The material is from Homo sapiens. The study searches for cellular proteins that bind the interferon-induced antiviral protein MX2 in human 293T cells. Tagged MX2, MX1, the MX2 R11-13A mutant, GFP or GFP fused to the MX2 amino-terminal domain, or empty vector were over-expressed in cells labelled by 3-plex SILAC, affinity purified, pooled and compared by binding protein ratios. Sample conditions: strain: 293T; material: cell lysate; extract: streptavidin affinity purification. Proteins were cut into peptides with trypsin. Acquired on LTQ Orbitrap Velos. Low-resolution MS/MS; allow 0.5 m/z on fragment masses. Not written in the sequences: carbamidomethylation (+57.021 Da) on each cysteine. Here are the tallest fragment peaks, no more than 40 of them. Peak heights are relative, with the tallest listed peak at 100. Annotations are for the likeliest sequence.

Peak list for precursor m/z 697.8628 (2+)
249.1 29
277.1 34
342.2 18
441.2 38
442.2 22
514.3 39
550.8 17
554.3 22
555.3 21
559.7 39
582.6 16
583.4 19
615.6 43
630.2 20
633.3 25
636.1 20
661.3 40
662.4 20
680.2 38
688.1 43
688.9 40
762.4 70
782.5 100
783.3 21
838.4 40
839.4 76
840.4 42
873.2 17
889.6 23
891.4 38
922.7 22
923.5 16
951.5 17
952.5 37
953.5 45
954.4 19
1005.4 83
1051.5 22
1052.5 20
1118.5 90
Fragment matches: 514.3 -> y(4), 661.3 -> y(5) +F, 762.4 -> y(6) +T, 891.4 -> y(7) +E, 1005.4 -> y(8) +N, 1118.5 -> y(9) +L, 559.7 -> y(9)²⁺, 277.1 -> b(2) +LY, 633.3 -> b(5) +LNE, 550.8 -> y(9)-H2O²⁺, 951.5 -> b(8)-NH3, 249.1 -> a(2), 662.4 -> y(5) 13C
Assignment: LYLNETFSELR[+10.0083]
Estimated confidence: high
Precursor mass error: -0.5 ppm | Intensity explained: 39% | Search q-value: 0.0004 | From protein: Multifunctional protein CAD (CAD, P27708) | Protein's organism: Homo sapiens | Order taken from the database: L1-Y2, S8-R11